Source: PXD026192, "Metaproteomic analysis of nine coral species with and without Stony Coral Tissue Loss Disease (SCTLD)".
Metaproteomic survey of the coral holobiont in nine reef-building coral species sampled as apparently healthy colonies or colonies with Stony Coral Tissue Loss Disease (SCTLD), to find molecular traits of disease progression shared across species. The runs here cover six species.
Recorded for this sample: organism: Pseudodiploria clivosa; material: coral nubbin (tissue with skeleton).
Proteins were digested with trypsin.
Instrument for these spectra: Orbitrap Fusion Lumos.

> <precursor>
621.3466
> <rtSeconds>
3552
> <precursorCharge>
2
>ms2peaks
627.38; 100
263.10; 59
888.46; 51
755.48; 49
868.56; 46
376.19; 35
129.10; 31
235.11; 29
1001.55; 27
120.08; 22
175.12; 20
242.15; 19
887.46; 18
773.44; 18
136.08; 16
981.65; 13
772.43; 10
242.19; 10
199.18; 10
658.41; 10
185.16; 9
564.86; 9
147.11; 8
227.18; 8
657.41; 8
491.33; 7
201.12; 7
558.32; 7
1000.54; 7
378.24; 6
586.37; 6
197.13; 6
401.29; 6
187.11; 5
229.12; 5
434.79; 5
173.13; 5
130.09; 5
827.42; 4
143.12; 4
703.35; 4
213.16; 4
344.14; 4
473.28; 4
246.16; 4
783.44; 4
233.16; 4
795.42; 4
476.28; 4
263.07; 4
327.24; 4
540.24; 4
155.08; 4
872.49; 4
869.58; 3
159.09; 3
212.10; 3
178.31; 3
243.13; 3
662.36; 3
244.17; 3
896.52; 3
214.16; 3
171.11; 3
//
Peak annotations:
- 175.12: y1
- 242.15: b3
- 887.46: y8
- 772.43: y7
- 657.41: y6
- 1000.54: y9
- 586.37: y5
- 473.28: y4
- 246.16: y2
- 214.16: a3
Peptide call: AGLLDDALNLAR [good, 90%]
Modified residues: none; Formula: C53H92N16O18; Calculated mass: 1240.6776 Da; Share of listed intensity explained: 12%; Bond coverage: 8 of 11; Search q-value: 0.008; Neutral mass: 1240.679 Da